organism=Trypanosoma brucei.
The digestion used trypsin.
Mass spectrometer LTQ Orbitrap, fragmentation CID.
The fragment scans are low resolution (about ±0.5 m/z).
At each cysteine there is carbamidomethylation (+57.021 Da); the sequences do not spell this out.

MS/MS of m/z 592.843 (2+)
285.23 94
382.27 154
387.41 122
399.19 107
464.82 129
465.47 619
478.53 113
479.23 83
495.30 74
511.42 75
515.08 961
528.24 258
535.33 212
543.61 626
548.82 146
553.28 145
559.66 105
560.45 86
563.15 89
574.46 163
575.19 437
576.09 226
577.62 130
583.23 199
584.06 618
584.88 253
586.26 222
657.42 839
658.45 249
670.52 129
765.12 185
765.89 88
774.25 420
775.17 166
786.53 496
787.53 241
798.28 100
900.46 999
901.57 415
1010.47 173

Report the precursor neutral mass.
Neutral mass = 2 × (m/z − 1.00728) = 1183.671 Da.

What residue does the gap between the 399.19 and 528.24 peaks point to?
Here the gap is 129.05, a match for glutamate (E) with its residue mass of 129.04.

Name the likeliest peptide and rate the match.
VGKNEAAQVIR [very high]

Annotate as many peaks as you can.
285.23 -> b3, 382.27 -> b4-NH3, 387.41 -> y3, 399.19 -> b4, 511.42 -> b5-NH3, 515.08 -> y4 or y9²⁺, 528.24 -> b5, 543.61 -> y10²⁺, 584.06 -> p-H2O²⁺, 586.26 -> y5, 657.42 -> y6, 658.45 -> y6+i, 786.53 -> y7, 787.53 -> y7+i, 798.28 -> b8, 900.46 -> y8, 901.57 -> y8+i, 1010.47 -> b10